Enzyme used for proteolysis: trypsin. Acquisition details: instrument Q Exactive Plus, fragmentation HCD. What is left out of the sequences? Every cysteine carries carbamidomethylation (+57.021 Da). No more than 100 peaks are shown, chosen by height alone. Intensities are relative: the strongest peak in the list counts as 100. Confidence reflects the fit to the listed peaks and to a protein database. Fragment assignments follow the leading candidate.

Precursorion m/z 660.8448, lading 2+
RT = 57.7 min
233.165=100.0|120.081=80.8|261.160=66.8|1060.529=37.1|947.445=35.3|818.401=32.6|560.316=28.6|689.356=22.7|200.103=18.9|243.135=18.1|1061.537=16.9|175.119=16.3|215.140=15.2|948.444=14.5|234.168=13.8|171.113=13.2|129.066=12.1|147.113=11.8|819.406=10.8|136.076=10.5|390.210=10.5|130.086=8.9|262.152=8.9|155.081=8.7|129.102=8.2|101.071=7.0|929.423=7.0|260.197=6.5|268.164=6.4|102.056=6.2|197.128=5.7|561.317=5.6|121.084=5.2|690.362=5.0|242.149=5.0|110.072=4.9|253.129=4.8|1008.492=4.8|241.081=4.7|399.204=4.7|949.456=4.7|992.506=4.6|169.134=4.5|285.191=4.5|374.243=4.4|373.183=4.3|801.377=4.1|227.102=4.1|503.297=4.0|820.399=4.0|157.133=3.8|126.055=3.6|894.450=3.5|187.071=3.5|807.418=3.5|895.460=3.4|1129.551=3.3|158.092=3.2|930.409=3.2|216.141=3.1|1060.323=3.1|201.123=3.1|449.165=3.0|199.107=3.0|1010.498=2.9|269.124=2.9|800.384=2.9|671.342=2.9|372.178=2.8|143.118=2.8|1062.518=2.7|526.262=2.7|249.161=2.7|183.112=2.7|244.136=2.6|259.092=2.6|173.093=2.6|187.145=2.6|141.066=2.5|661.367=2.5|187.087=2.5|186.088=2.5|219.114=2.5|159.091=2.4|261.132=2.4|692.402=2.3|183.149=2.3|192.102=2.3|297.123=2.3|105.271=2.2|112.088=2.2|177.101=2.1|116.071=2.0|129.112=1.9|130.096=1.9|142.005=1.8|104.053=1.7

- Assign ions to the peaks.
  175.119 -> y1 | 262.152 -> y2 | 390.210 -> y3 | 560.316 -> y5 | 689.356 -> y6 | 947.445 -> y8 | 1060.529 -> y9 | 261.160 -> b2 | 374.243 -> b3 | 818.401 -> b7 | 158.092 -> y1-NH3 | 373.183 -> y3-NH3 | 671.342 -> y6-H2O | 801.377 -> y7-NH3 | 800.384 -> b7-H2O | 1129.551 -> b10-NH3 | 233.165 -> a2 | 143.118 -> internal GL-CO | 171.113 -> internal GL | 187.071 -> internal EG | 215.140 -> internal LE-CO | 241.081 -> internal EE-H2O | 242.149 -> internal LQ | 243.135 -> internal LE | 259.092 -> internal EE | 372.178 -> internal LEE | 101.071 -> imm Q | 102.056 -> imm E | 112.088 -> imm R-NH3 | 120.081 -> imm F | 129.112 -> imm R | 121.084 -> imm F 13C | 216.141 -> internal LE-CO 13C | 234.168 -> a2 13C | 244.136 -> internal LE 13C | 561.317 -> y5 13C | 690.362 -> y6 13C | 819.406 -> b7 13C | 820.399 -> b7 13C2 | 948.444 -> y8 13C | 949.456 -> y8 13C2 | 1061.537 -> y9 13C

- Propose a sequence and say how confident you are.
  LFLEEEGLQSR
Est. probability: 99%

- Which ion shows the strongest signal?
  What appears at m/z 233.165 is a2, namely the first 2 residues (LF), charge 1+, minus CO.

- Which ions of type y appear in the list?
  y1, y2, y3, y5, y6, y8 and y9.

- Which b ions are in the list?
  b2, b3 and b7.